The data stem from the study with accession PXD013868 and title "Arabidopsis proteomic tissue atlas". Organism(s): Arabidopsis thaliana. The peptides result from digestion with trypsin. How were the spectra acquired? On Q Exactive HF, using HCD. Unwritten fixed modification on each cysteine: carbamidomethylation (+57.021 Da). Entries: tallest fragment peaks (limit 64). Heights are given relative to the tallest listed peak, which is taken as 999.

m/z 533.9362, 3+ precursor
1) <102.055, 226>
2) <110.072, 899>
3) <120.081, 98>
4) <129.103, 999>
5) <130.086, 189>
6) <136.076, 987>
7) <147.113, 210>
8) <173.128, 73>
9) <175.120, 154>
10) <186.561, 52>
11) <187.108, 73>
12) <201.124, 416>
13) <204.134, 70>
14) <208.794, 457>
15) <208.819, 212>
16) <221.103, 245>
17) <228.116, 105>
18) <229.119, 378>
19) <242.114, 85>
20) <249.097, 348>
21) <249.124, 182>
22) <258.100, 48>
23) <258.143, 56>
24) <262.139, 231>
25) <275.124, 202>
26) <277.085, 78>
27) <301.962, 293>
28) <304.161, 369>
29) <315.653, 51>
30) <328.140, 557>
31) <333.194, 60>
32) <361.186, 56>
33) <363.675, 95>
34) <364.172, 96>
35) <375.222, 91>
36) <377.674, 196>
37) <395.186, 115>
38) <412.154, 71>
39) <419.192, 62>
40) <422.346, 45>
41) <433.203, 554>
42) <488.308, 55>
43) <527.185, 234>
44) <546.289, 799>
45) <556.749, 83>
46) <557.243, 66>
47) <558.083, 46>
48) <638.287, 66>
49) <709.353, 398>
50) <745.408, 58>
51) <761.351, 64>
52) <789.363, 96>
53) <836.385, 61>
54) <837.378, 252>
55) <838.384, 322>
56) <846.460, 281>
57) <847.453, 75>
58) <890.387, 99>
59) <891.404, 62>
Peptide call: HHAHGDVTEQLLDK (confidence 0.99)
Modified residues: none
Formula: C68H106N22O23
Error: +4.2 ppm
Intensity explained: 36%
Cleavages seen: 9 of 13
Order not fixed by the main ion series: A3-H4, G5-D6, E9-Q10
Annotation: {"102.055": "immonium E", "110.072": "immonium H", "129.103": "y1-H2O", "130.086": "y1-NH3", "147.113": "y1", "242.114": "b4++", "262.139": "y2", "275.124": "b2", "328.140": "b6++", "375.222": "y3", "377.674": "b7++", "419.192": "b8-H2O++", "488.308": "y4", "556.749": "b10++", "745.408": "y6", "837.378": "b8-H2O", "846.460": "y7"}